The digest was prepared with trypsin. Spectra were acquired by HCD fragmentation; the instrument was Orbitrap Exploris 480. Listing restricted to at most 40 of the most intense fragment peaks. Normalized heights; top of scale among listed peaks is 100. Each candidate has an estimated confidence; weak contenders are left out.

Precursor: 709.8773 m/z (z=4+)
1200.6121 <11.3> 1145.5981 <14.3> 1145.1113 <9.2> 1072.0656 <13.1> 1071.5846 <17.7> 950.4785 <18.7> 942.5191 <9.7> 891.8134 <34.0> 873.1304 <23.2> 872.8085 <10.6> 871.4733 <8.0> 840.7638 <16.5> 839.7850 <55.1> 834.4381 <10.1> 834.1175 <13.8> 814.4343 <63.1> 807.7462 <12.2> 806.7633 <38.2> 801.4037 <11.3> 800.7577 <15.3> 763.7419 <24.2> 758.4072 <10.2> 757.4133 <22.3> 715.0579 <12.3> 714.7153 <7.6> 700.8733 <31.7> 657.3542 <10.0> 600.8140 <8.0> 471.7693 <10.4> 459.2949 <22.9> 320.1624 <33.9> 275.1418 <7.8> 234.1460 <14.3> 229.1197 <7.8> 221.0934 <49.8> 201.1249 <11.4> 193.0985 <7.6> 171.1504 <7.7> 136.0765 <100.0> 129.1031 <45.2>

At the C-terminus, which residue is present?
It is lysine (K).

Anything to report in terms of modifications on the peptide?
Modifications to report: none.

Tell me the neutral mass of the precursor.
It is 2835.480 Da, since (m/z − 1.00728) × 4 gives that value.

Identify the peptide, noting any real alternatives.
YGVVEFSADKQVISIEEKPEEPKSK (confidence 0.99)

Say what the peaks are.
mz,ion
129.1031,y1-H2O
136.0765,imm. Y
193.0985,a2
201.1249,internal IS
221.0934,b2
229.1197,internal VE
234.1460,y2
320.1624,b3
459.2949,y4
471.7693,y8^2+
600.8140,y10^2+
657.3542,y11^2+
700.8733,y12^2+
714.7153,y19^3+
757.4133,y13^2+
763.7419,y20^3+
806.7633,y21^3+
814.4343,y7
839.7850,y22^3+
872.8085,y23^3+
891.8134,y24^3+
942.5191,y8
1071.5846,y9
1145.1113,y20^2+
1200.6121,y10